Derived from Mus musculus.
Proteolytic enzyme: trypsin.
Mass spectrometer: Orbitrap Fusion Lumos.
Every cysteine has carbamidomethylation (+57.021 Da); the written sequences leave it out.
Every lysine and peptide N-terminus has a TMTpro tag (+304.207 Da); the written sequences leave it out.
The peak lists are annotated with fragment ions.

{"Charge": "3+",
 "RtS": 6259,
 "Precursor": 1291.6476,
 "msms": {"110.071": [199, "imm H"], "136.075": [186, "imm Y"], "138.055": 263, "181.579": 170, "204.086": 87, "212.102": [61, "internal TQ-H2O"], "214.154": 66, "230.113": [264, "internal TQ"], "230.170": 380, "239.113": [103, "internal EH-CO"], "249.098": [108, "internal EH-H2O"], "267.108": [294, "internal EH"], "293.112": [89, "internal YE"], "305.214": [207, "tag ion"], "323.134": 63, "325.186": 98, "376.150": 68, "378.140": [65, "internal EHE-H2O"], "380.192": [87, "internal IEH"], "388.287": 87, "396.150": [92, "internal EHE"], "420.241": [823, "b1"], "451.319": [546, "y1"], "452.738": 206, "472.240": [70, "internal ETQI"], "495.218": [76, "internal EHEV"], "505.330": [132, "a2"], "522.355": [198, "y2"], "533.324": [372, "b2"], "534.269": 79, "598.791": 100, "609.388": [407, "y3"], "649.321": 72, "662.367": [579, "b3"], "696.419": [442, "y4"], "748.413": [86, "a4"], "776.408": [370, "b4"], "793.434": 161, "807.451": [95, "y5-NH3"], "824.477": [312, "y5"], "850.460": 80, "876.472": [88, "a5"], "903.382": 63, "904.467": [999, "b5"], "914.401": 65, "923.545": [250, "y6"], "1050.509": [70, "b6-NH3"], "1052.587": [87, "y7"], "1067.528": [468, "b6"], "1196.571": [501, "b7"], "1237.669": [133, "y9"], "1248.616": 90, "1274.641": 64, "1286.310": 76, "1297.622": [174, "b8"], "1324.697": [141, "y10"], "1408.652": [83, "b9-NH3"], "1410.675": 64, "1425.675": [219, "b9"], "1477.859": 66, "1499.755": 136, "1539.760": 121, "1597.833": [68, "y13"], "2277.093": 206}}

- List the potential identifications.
  DIENQYETQITQIEHEVSSSGQEVQSSAK, probability 99%

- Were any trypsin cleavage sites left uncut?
  None were missed.

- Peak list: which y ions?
  y1, y2, y3, y4, y5, y6, y7, y9, y10 and y13.

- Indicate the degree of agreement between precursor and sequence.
  Since the calculated m/z is 1291.6476, the error works out to 0.0 ppm.

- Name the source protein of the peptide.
  Keratin, type I cytoskeletal 9 (KRT9, P35527, Homo sapiens), residues 340 to 368.